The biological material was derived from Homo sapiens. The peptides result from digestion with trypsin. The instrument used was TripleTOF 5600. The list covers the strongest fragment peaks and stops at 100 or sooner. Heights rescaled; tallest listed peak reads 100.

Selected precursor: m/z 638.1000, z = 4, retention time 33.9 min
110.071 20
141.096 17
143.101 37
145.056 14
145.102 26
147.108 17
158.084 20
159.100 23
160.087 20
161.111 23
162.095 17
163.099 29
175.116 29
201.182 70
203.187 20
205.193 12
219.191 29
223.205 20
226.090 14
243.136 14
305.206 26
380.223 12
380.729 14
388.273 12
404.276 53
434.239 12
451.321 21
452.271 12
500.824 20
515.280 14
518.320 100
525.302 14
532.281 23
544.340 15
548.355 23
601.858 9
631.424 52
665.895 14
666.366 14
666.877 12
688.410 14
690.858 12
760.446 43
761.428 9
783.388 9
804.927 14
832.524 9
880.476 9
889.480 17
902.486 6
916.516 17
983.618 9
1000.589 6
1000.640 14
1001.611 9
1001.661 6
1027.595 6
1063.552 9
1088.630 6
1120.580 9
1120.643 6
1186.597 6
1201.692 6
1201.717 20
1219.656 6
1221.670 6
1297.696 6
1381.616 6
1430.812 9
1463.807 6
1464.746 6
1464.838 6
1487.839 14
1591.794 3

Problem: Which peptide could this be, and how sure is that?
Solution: (+304.21)-VNLEESSGVENSPAGARPK(+304.21)
Match confidence: 99%

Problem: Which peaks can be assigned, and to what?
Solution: 451.321 (y1); 832.524 (y5); 1000.640 (y7); 544.340 (y8++); 1201.692 (y9); 404.276 (b1); 518.320 (b2); 760.446 (b4); 889.480 (b5); 1063.552 (b7); 1120.580 (b8); 1219.656 (b9)

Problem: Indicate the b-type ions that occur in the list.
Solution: b1, b2, b4, b5, b7, b8 and b9.

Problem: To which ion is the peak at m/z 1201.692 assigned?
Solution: The ion at m/z 1201.692 is y9, corresponding to the last 9 residues (NSPAGARPK), charge 1+.